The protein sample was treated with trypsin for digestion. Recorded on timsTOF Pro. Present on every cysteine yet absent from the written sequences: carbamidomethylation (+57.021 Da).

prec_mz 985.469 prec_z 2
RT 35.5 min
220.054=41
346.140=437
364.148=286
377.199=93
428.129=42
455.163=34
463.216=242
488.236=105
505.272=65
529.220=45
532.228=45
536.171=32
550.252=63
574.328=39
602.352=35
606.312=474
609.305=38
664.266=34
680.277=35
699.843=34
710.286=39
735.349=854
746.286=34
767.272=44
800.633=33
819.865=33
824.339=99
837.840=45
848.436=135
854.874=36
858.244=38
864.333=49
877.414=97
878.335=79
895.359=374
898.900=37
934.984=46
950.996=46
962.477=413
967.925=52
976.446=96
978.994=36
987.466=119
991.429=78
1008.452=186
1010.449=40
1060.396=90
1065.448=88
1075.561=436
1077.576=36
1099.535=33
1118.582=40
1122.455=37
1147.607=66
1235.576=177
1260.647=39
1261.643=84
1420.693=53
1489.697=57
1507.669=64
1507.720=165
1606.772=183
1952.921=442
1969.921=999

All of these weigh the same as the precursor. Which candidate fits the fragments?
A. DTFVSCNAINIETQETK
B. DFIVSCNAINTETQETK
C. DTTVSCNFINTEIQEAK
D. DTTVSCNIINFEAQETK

Answer: A

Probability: 0.99
What each peak is: 1969.921: prec | 735.349: y(6) | 606.312: y(5) | 346.140: b(3)-H2O | 1075.561: y(9) | 962.477: y(8) | 895.359: b(8) | 364.148: b(3) | 463.216: b(4) | 1008.452: b(9) | 1606.772: y(14) | 1235.576: b(11) | 1507.720: y(13) | 848.436: y(7) | 488.236: y(4)-NH3 | 824.339: b(7) | 877.414: y(15)++ | 976.446: prec-H2O++ | 377.199: y(3) | 878.335: b(8)-NH3 | 991.429: b(9)-NH3 | 550.252: b(5) | 1489.697: y(13)-H2O | 1420.693: y(12) | 710.286: b(6) | 1260.647: y(11)